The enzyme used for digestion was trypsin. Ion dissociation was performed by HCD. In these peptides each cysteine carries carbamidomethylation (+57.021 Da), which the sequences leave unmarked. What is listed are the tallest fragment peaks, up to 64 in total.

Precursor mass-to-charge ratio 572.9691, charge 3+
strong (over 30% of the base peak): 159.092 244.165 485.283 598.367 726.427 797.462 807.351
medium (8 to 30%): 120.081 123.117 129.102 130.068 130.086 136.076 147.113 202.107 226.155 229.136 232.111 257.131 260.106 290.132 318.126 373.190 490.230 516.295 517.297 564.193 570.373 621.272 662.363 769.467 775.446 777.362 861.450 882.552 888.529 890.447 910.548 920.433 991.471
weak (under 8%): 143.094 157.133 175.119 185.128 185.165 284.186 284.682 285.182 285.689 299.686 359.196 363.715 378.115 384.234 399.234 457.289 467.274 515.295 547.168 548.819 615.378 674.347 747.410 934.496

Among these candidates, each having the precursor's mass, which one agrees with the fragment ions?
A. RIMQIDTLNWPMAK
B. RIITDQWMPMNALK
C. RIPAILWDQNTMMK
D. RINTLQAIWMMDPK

It's D: RINTLQAIWMMDPK. Ion types: b and y; matched: 1 for A, 1 for B, 1 for C and 18 for D.

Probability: 99%
Peaks accounted for:
mz,ion
129.102,y1-H2O
130.086,y1-NH3
147.113,y1
157.133,internal AI-CO
159.092,imm W
185.128,internal AI
226.155,y2-H2O
244.165,y2
290.132,internal WM-CO
299.686,b5++
318.126,internal WM
359.196,y3
363.715,b6++
378.115,internal MMD
384.234,b3
399.234,b7++
457.289,a4
467.274,b4-H2O
485.283,b4
490.230,y4
548.819,b9++
564.193,internal WMMD
570.373,a5
598.367,b5
621.272,y5
726.427,b6
769.467,a7
797.462,b7
807.351,y6
882.552,a8
910.548,b8
920.433,y7
991.471,y8